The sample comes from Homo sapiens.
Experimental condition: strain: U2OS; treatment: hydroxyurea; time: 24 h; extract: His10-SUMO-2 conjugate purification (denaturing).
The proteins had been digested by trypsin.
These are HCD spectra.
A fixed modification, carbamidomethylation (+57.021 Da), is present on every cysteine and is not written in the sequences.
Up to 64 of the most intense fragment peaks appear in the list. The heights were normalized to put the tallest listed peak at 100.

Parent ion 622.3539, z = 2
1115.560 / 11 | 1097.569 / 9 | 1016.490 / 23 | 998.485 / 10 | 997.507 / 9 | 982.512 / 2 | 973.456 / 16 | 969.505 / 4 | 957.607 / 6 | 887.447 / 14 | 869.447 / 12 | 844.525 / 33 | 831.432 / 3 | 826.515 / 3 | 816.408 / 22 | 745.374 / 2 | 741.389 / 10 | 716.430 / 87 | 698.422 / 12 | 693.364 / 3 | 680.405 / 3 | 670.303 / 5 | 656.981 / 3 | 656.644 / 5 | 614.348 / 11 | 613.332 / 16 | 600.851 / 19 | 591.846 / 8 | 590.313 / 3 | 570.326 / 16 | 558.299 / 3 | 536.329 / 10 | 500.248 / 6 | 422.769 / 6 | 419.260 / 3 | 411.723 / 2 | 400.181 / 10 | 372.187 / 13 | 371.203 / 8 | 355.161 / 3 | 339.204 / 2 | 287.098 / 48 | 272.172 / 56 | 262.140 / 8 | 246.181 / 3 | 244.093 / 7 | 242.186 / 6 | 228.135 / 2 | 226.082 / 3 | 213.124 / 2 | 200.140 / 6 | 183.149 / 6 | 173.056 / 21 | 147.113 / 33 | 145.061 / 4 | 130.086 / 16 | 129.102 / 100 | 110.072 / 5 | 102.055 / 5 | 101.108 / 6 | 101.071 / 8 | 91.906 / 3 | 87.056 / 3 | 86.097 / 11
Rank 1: (+43.01)-ENIKPSLGSKK
Confidence in the match: confident, 99%
Modifications: carbamylation on the N-terminus
Monoisotopic mass: 1242.6932 Da
Cleavages seen: 7 of 10
From protein: AT-rich interactive domain-containing protein 4B (ARID4B, Q4LE39)
Measured neutral mass: 1242.693 Da
What each peak is:
86.097  imm(L/I)
87.056  imm(N)
101.108  imm(K)
102.055  imm(E)
129.102  y1-H2O
130.086  y1-NH3
145.061  a1
147.113  y1
173.056  b1
287.098  b2
372.187  a3
400.181  b3
419.260  y4
422.769  y8^2+
536.329  y10^2+
570.326  internal PSLGSK
698.422  y7-H2O
716.430  y7
826.515  y8-H2O
844.525  y8
957.607  y9
969.505  b9